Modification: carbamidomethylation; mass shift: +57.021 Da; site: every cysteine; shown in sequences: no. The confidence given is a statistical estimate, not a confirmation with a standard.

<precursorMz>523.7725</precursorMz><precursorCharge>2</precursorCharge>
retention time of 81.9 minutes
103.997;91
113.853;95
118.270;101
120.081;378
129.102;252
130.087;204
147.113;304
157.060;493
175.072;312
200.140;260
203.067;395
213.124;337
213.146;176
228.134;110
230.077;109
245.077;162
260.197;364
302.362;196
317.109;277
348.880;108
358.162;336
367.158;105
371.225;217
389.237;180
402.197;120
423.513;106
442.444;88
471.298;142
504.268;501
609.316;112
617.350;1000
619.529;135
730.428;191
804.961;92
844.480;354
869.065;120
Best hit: SDNILDELK (confidence 99%)
Modified residues: none
Calculated mass: 1045.5292 Da
Backbone bonds with an ion: 7 of 8
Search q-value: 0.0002
Source protein: Tyrosine--tRNA ligase, mitochondrial (MSY1, P48527)
Species: Saccharomyces cerevisiae
Precursor neutral mass: 1045.530 Da
Peaks accounted for:
129.102,y1-H2O
130.087,y1-NH3
147.113,y1
175.072,a2
200.140,int NI-CO
203.067,b2
228.134,int NI
230.077,int DN
245.077,int DE
260.197,y2
317.109,b3
358.162,int LDE
371.225,y3-H2O
389.237,y3
504.268,y4
617.350,y5
730.428,y6
844.480,y7

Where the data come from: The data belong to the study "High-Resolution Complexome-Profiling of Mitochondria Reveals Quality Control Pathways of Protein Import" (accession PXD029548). Sample: Saccharomyces cerevisiae. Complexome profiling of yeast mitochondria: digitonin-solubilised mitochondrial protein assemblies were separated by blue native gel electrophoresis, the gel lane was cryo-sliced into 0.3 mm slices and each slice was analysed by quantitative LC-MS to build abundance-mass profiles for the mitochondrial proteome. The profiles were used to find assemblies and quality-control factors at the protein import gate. Recorded for this sample: material: isolated mitochondria; extract: digitonin-solubilised protein complexes, blue native gel slice; fraction: gel slice 113. Proteolysis was carried out with trypsin. Analysis was carried out on Orbitrap Exploris 480.